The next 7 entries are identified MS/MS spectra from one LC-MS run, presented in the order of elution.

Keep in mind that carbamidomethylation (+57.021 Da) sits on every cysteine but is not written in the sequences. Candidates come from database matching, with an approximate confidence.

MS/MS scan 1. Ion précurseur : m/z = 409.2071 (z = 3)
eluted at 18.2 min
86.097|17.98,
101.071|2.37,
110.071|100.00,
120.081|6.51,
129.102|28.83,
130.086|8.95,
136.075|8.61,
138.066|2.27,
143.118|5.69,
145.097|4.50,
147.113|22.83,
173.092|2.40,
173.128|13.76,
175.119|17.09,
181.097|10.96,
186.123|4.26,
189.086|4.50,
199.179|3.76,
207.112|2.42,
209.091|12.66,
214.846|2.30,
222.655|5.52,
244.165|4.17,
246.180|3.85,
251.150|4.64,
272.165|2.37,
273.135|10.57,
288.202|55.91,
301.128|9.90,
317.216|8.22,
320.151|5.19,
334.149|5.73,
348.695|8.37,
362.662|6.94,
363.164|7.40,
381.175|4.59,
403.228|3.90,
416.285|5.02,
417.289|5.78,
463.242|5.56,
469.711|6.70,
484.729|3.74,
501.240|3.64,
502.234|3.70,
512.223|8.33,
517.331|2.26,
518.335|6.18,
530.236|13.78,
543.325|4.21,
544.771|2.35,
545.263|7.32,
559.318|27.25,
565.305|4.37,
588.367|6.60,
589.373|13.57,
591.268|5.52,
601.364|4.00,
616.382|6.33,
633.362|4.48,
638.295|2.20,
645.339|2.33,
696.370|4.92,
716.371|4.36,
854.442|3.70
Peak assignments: immonium L/I 86.097 | immonium H 110.071 | immonium Y 136.075 | y1 175.119 | a2 273.135 | y2 288.202 | b2 301.128 | b6(2+) 334.149 | y6(2+) 348.695 | b7(2+) 362.662 | y3 403.228 | y9(2+) 463.242 | b9(2+) 469.711 | b5-H2O 512.223 | b5 530.236 | y10(2+) 544.771 | y5 559.318 | y6 696.370 | y8 854.442
Possible peptides:
#1 HYASAHGVDLR 99%
Modified residues: none
Bonds covered: 9 of 10
Apparently also in the isolation window: EPATVAVK, charge 2, m/z 407.74; its peaks: y1 147.113 | y2 246.180 | y3 317.216 | y4 416.285 | y5 517.331 | y6 588.367

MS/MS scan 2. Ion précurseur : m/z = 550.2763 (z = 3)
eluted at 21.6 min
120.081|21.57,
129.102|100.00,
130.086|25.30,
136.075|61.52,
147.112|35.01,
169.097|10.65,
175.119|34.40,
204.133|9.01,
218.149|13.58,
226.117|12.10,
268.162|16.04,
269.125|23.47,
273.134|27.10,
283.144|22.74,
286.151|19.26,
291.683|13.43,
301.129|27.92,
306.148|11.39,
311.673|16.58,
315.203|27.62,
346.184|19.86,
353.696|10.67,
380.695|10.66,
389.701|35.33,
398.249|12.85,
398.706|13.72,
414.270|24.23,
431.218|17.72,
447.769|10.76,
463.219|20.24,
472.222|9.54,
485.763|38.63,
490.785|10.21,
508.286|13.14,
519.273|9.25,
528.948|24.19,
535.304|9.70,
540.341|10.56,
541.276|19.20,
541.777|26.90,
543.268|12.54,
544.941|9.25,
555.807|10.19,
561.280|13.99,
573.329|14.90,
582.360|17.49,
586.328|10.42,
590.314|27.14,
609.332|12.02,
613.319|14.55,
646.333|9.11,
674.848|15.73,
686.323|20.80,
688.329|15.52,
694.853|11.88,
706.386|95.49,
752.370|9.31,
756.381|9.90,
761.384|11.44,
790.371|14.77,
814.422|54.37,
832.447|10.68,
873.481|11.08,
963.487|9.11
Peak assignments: y1-H2O 129.102 | y1-NH3 130.086 | immonium Y 136.075 | y1 147.112 | y2 218.149 | a2 273.134 | b2 301.129 | b6-H2O(2+) 306.148 | y5 519.273 | y11(2+) 561.280 | y6 590.314 | y13(2+) 646.333 | y14(2+) 674.848 | b7 686.323 | y15(2+) 756.381 | y8 832.447 | y9 963.487
Possible peptides:
#1 HYGGLTGMNKAETAAK 99%
Modified residues: none
Bonds covered: 10 of 15
Taxon: Nasonia vitripennis
Apparently also in the isolation window: RIQHSSSM[Oxidation]PTFSVR, charge 3, m/z 550.28; its peaks: y1 175.119 | b3 398.249 | y4 508.286 | b4 535.304 | y5 609.332 | y6 706.386

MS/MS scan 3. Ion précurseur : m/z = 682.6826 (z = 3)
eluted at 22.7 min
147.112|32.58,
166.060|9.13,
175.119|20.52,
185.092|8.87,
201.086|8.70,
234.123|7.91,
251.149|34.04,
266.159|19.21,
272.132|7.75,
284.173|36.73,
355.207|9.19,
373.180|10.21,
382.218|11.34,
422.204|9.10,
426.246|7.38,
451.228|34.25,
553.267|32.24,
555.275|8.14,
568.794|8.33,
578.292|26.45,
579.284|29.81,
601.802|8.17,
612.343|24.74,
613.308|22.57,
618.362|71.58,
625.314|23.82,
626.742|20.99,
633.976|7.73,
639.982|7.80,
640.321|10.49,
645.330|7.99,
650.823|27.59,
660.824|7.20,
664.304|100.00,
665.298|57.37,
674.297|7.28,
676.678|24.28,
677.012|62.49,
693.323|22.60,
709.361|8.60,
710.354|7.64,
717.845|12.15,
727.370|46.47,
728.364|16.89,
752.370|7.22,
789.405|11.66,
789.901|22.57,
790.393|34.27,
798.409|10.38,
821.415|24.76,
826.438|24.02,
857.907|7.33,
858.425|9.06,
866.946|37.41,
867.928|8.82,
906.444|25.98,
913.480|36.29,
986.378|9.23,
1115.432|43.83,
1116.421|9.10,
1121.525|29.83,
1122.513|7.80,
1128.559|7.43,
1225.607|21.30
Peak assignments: y1 147.112 | PS internal 185.092 | b2 201.086 | LH internal 251.149 | y2-H2O 266.159 | y2 284.173 | y3 355.207 | y4 426.246 | b4 451.228 | y16(3+) 578.292 | b5 579.284 | b11-H2O(2+) 601.802 | y6 612.343 | y12(2+) 613.308 | p-H2O(3+) 676.678 | p-NH3(3+) 677.012 | b6 693.323 | y7-H2O 709.361 | y7-NH3 710.354 | b13(2+) 717.845 | y7 727.370 | b14-H2O(2+) 752.370 | y15-H2O(2+) 789.405 | y15-NH3(2+) 789.901 | y15(2+) 798.409 | b7 821.415 | y8 826.438 | y16-NH3(2+) 858.425 | y16(2+) 866.946 | y9 913.480 | y11 1128.559 | y12 1225.607
Possible peptides:
#1 [Acetyl]-ASLHQNKPSQSVDSVAAHK 99%
Modified residues: acetylation on the N-terminus
Bonds covered: 15 of 18
Taxon: Nasonia vitripennis

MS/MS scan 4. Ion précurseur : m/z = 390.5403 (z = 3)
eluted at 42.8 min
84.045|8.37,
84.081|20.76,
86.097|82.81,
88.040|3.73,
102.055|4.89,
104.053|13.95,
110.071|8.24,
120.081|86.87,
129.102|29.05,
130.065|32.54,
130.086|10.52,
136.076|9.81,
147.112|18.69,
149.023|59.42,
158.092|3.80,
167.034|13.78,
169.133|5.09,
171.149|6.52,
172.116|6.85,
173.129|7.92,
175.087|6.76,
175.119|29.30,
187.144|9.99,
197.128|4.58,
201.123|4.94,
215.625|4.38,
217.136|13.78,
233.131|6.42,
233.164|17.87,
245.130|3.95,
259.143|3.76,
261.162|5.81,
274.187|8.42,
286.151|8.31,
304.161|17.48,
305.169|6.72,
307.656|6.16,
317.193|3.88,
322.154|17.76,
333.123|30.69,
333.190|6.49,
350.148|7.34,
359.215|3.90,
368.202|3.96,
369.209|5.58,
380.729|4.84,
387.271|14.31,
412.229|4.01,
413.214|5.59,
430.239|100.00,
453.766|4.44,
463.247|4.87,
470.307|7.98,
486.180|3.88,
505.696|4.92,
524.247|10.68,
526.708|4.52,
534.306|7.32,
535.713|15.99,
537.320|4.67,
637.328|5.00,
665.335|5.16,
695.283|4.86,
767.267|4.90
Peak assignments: immonium Q-NH3 84.045 | immonium K-NH3 84.081 | immonium L/I 86.097 | immonium D 88.040 | immonium M 104.053 | immonium F 120.081 | y1-H2O 129.102 | y1-NH3 130.086 | y1 147.112 | a2 217.136 | b2 245.130 | p-CH4SO(3+) 369.209 | y7(2+) 463.247 | y5 665.335
Possible peptides:
#1 MLFLDQM[Oxidation]KK 90%
Modified residues: oxidation on M7
Bonds covered: 3 of 8
Taxon: Nasonia vitripennis
Apparently also in the isolation window: SLHDAIM[Oxidation]IVR, charge 3, m/z 390.88; its peaks: y1 175.119 | b2 201.123 | y2 274.187 | y3 387.271 | b5 524.247 | y4 534.306 | b6 637.328

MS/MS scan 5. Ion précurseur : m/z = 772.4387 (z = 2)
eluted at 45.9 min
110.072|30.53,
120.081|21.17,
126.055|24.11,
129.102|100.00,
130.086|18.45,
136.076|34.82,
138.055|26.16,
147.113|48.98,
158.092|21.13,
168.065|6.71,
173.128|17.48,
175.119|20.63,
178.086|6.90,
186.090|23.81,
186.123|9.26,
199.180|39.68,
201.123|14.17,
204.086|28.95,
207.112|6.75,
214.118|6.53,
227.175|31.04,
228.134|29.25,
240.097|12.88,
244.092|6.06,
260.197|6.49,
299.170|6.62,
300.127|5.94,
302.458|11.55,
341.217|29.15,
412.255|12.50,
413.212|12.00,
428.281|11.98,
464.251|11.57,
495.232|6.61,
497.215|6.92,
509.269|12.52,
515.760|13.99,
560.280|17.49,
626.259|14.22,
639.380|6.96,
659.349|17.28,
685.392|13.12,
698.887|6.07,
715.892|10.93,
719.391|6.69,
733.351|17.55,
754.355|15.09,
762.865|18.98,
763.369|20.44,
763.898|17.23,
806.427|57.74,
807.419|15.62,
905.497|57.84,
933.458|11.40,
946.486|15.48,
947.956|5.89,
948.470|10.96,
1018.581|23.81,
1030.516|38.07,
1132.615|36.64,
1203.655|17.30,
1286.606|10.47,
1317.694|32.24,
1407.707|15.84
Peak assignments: y1-H2O 129.102 | y1-NH3 130.086 | y1 147.113 | a2 199.180 | b2 227.175 | LNA internal 299.170 | b3 341.217 | b4 412.255 | LNAN internal 413.212 | b5-NH3 509.269 | b6 639.380 | y12(2+) 659.349 | y13(2+) 715.892 | y6 719.391 | y7 806.427 | y8 905.497 | y9 1018.581 | y10 1132.615 | y11 1203.655 | y12 1317.694
Possible peptides:
#1 ILNANLVSSDELKK 99%
Modified residues: none
Bonds covered: 9 of 13

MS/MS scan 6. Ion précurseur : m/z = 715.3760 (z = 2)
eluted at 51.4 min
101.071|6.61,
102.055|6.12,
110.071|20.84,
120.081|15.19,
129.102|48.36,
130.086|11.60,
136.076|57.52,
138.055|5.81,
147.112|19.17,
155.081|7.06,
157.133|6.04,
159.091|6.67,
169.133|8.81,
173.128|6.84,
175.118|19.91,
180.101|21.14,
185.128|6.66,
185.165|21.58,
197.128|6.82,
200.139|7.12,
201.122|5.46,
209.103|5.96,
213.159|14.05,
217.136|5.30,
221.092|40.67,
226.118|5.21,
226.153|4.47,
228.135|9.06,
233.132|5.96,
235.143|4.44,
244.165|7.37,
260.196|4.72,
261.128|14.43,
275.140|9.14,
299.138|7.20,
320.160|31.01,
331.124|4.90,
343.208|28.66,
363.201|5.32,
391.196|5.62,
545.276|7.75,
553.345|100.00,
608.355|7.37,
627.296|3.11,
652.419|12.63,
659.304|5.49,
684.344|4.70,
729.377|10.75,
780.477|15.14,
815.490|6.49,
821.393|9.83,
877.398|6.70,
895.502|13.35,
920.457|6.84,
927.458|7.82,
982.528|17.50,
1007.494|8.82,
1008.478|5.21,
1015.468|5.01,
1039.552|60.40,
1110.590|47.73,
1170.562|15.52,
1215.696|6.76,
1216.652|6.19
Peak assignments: immonium Q 101.071 | immonium Y 136.076 | VP-CO internal 169.133 | y1 175.118 | VP internal 197.128 | QV-CO internal 200.139 | b2 221.092 | QV internal 228.135 | b3 320.160 | SDQ internal 331.124 | y3 343.208 | a4 363.201 | b4 391.196 | y5 553.345 | y6 652.419 | y7 780.477 | b9 877.398 | y8 895.502 | y9 982.528 | y10 1039.552 | y11 1110.590
Possible peptides:
#1 YGVAGSDQVPLPAR 99%
Modified residues: none
Bonds covered: 10 of 13
Apparently also in the isolation window: IM[Oxidation]YSVFEHNFK, charge 2, m/z 715.84; its peaks: y1 147.112 | b2 261.128 | y6 821.393 | y7 920.457 | y8 1007.494 | y9 1170.562

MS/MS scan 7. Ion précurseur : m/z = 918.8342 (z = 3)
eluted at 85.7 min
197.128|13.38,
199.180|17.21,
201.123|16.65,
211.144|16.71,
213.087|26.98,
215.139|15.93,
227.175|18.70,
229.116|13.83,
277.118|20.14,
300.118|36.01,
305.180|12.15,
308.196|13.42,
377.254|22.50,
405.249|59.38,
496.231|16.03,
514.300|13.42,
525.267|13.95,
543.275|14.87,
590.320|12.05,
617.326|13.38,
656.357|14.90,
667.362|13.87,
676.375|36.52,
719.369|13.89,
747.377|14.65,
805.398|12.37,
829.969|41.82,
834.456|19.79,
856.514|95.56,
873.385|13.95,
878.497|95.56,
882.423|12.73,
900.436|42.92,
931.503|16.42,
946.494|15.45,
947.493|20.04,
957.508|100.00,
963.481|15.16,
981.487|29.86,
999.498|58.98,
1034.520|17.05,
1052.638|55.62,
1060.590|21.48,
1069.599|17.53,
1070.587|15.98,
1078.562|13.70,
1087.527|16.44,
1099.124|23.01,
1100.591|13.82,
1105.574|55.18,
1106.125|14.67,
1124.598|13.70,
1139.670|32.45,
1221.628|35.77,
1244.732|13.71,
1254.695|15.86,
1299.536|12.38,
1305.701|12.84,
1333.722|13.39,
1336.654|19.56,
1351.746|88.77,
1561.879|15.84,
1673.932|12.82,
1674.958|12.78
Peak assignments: b2-H2O 197.128 | y4-NH3(2+) 201.123 | PL internal 211.144 | PD internal 213.087 | b2 215.139 | EV internal 229.116 | PDS internal 300.118 | y3 305.180 | PPL internal 308.196 | PPPL internal 405.249 | b5-H2O 525.267 | b5 543.275 | PPPLPD internal 617.326 | b6 656.357 | y13-H2O(2+) 667.362 | y13(2+) 676.375 | y16(2+) 829.969 | y8 856.514 | y17(2+) 878.497 | b8-H2O 882.423 | b8 900.436 | b9-H2O 981.487 | b9 999.498 | y10 1052.638 | y11 1139.670 | y12 1254.695 | y13-H2O 1333.722 | y13 1351.746 | y15 1561.879
Possible peptides:
#1 TLEAQLEDVPPPLPDSPVPLEVIASK 99%
Modified residues: none
Bonds covered: 13 of 25
Taxon: Nasonia vitripennis

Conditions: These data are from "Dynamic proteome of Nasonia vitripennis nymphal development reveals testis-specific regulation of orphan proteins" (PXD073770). The sample material stems from Nasonia vitripennis. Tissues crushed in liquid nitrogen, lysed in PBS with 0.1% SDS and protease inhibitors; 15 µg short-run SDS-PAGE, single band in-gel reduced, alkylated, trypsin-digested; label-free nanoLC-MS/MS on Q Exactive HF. The protein sample was treated with trypsin for digestion. Mass spectrometer used: Q Exactive HF.